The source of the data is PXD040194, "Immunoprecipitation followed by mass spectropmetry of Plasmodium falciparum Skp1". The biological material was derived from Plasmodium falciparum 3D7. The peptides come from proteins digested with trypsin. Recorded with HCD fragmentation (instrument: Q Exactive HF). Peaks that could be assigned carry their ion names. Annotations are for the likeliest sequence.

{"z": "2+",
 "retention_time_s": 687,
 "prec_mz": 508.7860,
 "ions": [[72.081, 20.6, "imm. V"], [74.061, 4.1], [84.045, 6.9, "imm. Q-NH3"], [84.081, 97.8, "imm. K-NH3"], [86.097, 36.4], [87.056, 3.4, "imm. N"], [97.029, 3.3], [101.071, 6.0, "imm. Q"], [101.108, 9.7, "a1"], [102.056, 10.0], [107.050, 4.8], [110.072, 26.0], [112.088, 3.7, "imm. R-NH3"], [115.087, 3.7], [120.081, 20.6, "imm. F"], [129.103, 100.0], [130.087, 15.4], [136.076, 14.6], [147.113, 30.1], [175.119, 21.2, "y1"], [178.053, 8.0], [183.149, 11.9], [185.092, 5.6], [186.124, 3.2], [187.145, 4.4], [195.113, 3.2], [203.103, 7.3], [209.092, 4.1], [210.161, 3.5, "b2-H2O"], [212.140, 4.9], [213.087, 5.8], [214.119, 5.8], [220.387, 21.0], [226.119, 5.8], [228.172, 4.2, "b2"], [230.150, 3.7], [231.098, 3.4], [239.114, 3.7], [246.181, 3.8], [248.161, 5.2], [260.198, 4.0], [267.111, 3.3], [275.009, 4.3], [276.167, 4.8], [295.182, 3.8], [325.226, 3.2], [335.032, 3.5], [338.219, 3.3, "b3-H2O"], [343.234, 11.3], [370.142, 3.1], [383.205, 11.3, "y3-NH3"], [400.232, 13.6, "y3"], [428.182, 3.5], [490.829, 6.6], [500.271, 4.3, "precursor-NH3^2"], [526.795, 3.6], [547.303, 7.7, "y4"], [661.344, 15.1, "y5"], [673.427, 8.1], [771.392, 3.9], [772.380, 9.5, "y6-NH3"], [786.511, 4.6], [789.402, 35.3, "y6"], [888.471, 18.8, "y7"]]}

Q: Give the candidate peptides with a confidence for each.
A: KVQNFPQR (very high, 99%)

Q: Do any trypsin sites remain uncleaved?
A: Yes, 1; the enzyme did not cut after K1.

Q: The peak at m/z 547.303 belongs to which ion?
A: The peak at m/z 547.303 is the ion y4, which here means the last 4 residues (FPQR), charge 1+.

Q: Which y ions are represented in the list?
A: y1, y3, y4, y5, y6 and y7.

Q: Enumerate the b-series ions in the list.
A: b2.